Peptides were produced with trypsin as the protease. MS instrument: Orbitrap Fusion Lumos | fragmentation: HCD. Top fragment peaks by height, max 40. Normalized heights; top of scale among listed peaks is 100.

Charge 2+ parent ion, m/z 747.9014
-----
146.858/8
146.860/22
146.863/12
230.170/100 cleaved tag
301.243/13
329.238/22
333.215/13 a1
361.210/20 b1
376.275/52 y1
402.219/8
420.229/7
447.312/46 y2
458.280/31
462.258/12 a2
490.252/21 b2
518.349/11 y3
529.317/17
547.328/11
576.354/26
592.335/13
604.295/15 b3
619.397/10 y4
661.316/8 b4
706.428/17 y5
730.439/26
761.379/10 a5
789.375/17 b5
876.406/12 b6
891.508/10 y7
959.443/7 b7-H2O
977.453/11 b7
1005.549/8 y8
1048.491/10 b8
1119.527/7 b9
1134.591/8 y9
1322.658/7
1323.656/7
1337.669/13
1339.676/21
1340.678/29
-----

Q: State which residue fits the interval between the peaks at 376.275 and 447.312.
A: The difference is 71.037, which corresponds to alanine (A), residue mass 71.037.

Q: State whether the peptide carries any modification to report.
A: Yes, list a TMT 6/10/11-plex tag on the N-terminus and a TMT 6/10/11-plex tag on K10.

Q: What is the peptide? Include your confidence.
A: (+229.16)-MENGQSTAAK(+229.16)
Chance of being right: 99%
Alternative assignments: none

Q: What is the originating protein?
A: Poly(U)-binding-splicing factor PUF60 (PUF60, Q9UHX1, Homo sapiens), residues 44 to 53.